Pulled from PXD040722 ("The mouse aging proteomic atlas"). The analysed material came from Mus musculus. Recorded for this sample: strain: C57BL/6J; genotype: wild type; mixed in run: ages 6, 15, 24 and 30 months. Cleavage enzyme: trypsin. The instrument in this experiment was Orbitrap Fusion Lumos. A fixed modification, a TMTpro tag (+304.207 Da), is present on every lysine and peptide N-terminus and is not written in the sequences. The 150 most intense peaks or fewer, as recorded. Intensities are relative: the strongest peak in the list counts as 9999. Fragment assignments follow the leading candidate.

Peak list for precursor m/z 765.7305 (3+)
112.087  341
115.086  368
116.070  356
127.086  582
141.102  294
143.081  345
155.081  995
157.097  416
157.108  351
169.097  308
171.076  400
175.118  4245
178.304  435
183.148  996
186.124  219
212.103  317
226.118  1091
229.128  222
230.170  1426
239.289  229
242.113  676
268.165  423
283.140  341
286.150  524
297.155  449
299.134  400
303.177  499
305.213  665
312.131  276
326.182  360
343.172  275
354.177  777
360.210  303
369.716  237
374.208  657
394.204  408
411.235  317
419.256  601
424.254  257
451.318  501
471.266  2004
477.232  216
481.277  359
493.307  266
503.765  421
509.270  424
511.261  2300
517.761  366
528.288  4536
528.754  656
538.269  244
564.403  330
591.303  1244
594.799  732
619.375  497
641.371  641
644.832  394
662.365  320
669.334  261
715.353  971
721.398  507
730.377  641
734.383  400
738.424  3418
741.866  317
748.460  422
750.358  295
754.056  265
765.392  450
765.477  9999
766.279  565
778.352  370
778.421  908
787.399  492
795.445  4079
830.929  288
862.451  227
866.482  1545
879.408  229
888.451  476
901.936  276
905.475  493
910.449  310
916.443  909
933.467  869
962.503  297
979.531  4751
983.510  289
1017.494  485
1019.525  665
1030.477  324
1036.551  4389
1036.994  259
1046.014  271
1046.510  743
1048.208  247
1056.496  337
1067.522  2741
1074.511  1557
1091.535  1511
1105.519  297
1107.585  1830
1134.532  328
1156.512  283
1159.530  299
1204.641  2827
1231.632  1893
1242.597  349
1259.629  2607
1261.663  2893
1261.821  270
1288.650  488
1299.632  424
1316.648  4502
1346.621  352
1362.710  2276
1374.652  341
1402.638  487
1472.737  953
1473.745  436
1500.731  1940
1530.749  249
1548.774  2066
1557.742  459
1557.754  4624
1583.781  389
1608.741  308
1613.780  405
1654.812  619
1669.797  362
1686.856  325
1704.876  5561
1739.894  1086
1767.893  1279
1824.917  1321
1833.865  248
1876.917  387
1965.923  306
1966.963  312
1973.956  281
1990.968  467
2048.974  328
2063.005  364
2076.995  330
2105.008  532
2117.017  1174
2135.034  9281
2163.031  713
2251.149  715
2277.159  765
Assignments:
112.09 → Imm-R-NH3
127.09 → internal GP-CO
141.10 → internal PA-CO
143.08 → internal GP(+15.99)-CO
155.08 → internal GP
157.11 → y1-H2O
169.10 → internal PA
171.08 → internal GP(+15.99)
175.12 → y1
226.12 → internal GPA
229.13 → y2-NH3
242.11 → internal AGP(+15.99)
268.17 → internal GPI
283.14 → internal GPAG
286.15 → y3-NH3
297.16 → internal PAGA
299.13 → internal GP(+15.99)AG
303.18 → y3
305.21 → whole tag
343.17 → internal RGE
369.72 → y8(2+)
394.20 → b5-NH3(2+)
419.26 → b1
471.27 → y5
509.27 → internal P(+15.99)AGPIG
511.26 → y6-NH3
517.76 → b7(2+)
528.29 → y6
591.30 → b3
594.80 → b9(2+)
641.37 → y7
715.35 → b12(2+)
721.40 → y8-NH3
730.38 → b4-NH3
738.42 → y8
741.87 → b13-H2O(2+)
778.42 → y9-NH3
787.40 → b5-NH3
795.45 → y9
866.48 → y10
901.94 → y20-NH3(2+)
905.48 → a6
910.45 → y20(2+)
916.44 → b6-NH3
933.47 → b6
962.50 → y11-NH3
979.53 → y11
1017.49 → b7-NH3
1019.53 → y12-NH3
1036.55 → y12
1074.51 → b8-NH3
1091.54 → b8
1107.59 → y13
1204.64 → y14
1231.63 → a10
1242.60 → b10-NH3
1259.63 → b10
1261.66 → y15
1288.65 → a11
1299.63 → b11-NH3
1316.65 → b11
1362.71 → y16
1472.74 → a13
1473.75 → a13 M+1
1500.73 → b13
1548.77 → y18
1557.75 → b14
1654.81 → b15
1686.86 → y19-H2O
1704.88 → y19
1739.89 → a16
1767.89 → b16
1824.92 → b17
1876.92 → y21
Peptide candidates:
* NGDRGETGPAGP(+15.99)AGPIGPAGAR | 0.90
Modifications: oxidation on P12
Monoisotopic mass: 2294.1688 Da
Explained intensity: 65%
Bonds covered: 18 of 21
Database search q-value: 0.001
Observed mass: 2294.170 Da
Order taken from the database: G5-E6, P18-A19, G20-A21